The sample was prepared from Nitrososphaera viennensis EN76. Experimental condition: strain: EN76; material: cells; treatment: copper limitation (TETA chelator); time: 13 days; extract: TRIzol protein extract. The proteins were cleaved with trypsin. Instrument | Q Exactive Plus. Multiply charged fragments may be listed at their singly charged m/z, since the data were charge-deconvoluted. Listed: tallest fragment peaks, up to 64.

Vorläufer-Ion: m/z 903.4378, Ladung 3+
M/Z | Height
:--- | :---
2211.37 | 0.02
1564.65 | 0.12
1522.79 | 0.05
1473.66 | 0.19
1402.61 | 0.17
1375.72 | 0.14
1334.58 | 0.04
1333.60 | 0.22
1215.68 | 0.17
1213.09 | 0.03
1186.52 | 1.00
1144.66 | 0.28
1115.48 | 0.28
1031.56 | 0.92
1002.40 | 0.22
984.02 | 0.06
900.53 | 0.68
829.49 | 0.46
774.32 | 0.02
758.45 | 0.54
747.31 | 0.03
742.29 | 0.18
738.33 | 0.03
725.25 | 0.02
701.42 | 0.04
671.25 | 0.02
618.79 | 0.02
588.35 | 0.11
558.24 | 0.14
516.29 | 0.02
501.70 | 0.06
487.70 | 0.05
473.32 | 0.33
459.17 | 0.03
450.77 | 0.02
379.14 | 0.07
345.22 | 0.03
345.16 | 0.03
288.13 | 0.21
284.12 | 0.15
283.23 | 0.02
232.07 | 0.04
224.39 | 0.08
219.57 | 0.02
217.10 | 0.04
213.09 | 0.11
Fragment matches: y4+ (473.32), y5+ +D (588.35), y6+ +L (701.42), y7+ +G (758.45), y8+ +A (829.49), y9+ +A (900.53), y9++ (450.77), y10+ +M (1031.56), y10++ (516.29), y11+ +I (1144.66), y12+ +A (1215.68), y13+ +C[Carbamidomethyl] (1375.72), y14+ +F (1522.79), y18++ (984.02), y22++ (1213.09), b3+ +APD (284.12), b7+ (742.29), b9+ +PY (1002.40), b10+ +L (1115.48), b11+ +A (1186.52), b12+ +F (1333.60), b14+ +C[Carbamidomethyl]A (1564.65), b7-NH3+ (725.25), internal PD (213.09), internal C[Carbamidomethyl]A (232.07), internal C[Carbamidomethyl]AI (345.16), internal AFC[Carbamidomethyl] (379.14), internal PSC[Carbamidomethyl]N (459.17), internal PDPSC[Carbamidomethyl]N (671.25)
Best candidate: APDPSC[Carbamidomethyl]NPYLAFC[Carbamidomethyl]AIMAAGLDGIRK, very likely
PTMs: carbamidomethylation on C6 and carbamidomethylation on C13 | Monoisotopic mass: 2707.2920 Da | Cleavages seen: 15 of 24 | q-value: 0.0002 | Protein: Glutamate--ammonia ligase (glnA2, A0A060HLL2) | Protein positions: 380-404 | Taxon: Nitrososphaera viennensis | Residues whose order the peaks leave open: A1-D3, P4-N7, P8-Y9, G22-K25